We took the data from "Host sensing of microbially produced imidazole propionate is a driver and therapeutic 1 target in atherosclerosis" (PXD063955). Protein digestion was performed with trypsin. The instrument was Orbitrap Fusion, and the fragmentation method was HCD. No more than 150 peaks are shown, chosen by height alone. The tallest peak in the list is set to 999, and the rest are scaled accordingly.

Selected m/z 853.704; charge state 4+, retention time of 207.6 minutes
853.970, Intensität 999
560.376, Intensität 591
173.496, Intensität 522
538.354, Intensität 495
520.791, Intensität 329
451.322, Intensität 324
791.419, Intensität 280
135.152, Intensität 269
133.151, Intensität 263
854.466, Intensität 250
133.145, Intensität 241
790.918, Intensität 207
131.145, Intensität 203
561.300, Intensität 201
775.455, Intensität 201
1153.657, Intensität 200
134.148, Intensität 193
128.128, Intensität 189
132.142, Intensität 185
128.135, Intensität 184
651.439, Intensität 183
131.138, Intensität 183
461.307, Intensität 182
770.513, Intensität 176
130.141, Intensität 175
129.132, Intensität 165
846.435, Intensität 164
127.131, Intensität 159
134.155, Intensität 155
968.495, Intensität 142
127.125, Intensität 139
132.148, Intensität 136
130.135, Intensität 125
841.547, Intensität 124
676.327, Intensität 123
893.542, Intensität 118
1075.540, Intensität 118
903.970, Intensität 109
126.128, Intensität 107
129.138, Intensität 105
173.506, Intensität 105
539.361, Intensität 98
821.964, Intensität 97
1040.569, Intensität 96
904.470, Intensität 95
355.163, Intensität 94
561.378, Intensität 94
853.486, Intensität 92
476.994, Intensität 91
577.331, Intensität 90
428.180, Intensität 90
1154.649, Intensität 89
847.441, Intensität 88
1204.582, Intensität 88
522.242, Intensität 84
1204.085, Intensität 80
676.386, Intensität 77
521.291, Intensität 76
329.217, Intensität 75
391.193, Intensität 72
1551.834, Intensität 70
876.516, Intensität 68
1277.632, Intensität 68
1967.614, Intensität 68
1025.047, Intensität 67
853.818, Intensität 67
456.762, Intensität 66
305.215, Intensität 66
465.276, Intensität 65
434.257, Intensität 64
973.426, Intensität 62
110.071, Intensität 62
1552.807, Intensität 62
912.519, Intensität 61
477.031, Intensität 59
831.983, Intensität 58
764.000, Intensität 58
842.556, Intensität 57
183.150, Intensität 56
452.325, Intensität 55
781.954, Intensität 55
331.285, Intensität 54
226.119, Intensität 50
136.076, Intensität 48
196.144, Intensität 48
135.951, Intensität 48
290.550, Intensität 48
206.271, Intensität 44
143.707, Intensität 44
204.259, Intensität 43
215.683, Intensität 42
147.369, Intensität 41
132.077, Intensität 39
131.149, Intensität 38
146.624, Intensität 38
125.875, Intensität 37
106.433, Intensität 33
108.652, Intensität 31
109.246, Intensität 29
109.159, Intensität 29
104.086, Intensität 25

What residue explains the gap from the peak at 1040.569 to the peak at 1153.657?
Between the peaks lies a gap of 113.088, matching leucine or isoleucine (L/I), for which the residue mass is 113.084.

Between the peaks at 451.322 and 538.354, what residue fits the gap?
Here the gap is 87.032, a match for serine (S) with its residue mass of 87.032.

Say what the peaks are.
451.322 -> y1 +K(+304.21); 538.354 -> y2 +S; 651.439 -> y3 +I; 893.542 -> y5 +NQ; 434.257 -> b1 +(+304.21)-E; 676.386 -> b3 +EI; 775.455 -> b4 +V; 912.519 -> b5 +H; 456.762 -> b5²⁺; 1040.569 -> b6 +Q; 520.791 -> b6²⁺; 1153.657 -> b7 +L; 577.331 -> b7²⁺; 790.918 -> b11²⁺; 903.970 -> b13²⁺ +PE; 876.516 -> y5-NH3; 355.163 -> int PEQ; 428.180 -> int PSNE; 110.071 -> imm. H; 305.215 -> intact tag; 126.128 -> reporter; 127.125 -> reporter; 127.131 -> reporter; 128.128 -> reporter; 128.135 -> reporter; 129.132 -> reporter; 129.138 -> reporter; 130.135 -> reporter; 130.141 -> reporter; 131.138 -> reporter; 131.145 -> reporter; 131.149 -> reporter; 132.142 -> reporter; 132.148 -> reporter; 133.145 -> reporter; 133.151 -> reporter; 134.148 -> reporter; 134.155 -> reporter; 135.152 -> reporter; 452.325 -> y1 13C; 521.291 -> b6²⁺ 13C; 539.361 -> y2 13C; 791.419 -> b11²⁺ 13C; 904.470 -> b13²⁺ 13C

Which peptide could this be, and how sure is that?
(+304.21)-EEIVHQLPSNEPEQLEDNINQISK(+304.21)
Assignment confidence: secure
Other possibilities: -

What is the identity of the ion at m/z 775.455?
The ion at m/z 775.455 is b4, corresponding to the first 4 residues (EEIV), charge 1+.

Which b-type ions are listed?
b1, b3, b4, b5, b6, b7, b11 and b13.